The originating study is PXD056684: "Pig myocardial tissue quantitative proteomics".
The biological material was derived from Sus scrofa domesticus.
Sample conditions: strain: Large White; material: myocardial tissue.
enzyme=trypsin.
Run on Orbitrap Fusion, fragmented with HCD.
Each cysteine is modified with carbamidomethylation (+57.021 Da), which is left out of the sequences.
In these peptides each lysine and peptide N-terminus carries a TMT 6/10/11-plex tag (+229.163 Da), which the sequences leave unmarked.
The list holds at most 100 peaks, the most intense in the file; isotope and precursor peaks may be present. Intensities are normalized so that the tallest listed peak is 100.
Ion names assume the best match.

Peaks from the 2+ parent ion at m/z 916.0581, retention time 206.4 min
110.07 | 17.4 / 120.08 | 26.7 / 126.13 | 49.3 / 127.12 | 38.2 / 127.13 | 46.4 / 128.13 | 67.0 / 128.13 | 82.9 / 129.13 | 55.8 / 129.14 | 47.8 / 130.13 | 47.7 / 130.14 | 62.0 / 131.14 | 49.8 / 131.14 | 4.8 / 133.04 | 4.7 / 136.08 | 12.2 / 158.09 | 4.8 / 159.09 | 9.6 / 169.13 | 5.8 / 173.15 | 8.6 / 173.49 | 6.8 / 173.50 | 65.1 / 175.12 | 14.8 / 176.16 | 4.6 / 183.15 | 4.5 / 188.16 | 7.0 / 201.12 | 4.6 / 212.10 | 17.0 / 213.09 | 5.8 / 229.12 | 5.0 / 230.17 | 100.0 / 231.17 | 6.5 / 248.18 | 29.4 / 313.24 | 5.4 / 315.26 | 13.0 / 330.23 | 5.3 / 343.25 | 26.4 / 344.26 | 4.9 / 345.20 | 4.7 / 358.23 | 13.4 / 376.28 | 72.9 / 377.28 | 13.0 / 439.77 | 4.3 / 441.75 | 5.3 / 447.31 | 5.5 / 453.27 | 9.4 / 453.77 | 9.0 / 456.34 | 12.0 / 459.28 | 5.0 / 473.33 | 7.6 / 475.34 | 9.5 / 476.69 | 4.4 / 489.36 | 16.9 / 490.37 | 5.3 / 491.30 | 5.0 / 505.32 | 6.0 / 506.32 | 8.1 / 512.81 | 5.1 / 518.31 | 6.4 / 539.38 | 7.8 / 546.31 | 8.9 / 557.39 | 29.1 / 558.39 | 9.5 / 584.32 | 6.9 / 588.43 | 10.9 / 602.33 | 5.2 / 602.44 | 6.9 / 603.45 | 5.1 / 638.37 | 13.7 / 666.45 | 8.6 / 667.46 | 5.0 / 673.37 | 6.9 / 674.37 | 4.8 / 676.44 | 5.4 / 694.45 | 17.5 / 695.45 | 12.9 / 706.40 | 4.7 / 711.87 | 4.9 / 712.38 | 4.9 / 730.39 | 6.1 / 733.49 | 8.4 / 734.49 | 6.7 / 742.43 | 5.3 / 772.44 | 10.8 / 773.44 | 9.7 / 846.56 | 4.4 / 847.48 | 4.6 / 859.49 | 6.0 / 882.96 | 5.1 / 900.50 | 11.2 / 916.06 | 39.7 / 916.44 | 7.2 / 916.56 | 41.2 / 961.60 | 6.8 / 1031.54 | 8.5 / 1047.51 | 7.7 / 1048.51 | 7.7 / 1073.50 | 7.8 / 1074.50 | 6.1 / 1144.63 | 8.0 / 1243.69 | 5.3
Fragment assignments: y1 +K at 376.28, y2 +V at 475.34, y3 +L at 588.43, b1 +Q at 358.23, b2 +T at 459.28, b3 +S at 546.31, b5 +PV at 742.43, b7 +SA at 900.50, b8 +M at 1031.54, b9 +L at 1144.63, b10 +V at 1243.69, a1 at 330.23, a3 at 518.31, prec++ at 916.06, cleaved tag at 230.17, tag reporter at 126.13, tag reporter at 127.12, tag reporter at 127.13, tag reporter at 128.13, tag reporter at 128.13, tag reporter at 129.13, tag reporter at 129.14, tag reporter at 130.13, tag reporter at 130.14, tag reporter at 131.14, tag reporter at 131.14, cleaved tag isotope at 231.17, y1 isotope at 377.28, prec++ isotope at 916.56
First choice: QTSPVSAMLVLVK [secure, 99%]
Modified residues: only the fixed ones; Molecular formula: C77[13C]8H149N17[15N]2O22S; Calculated monoisotopic mass: 1830.1054 Da; Mass error: -2.1 ppm; Intensity explained: 58%; Backbone bonds with an ion: 10 of 12; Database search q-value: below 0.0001; Residues the ladder does not order: P4-V5, S6-A7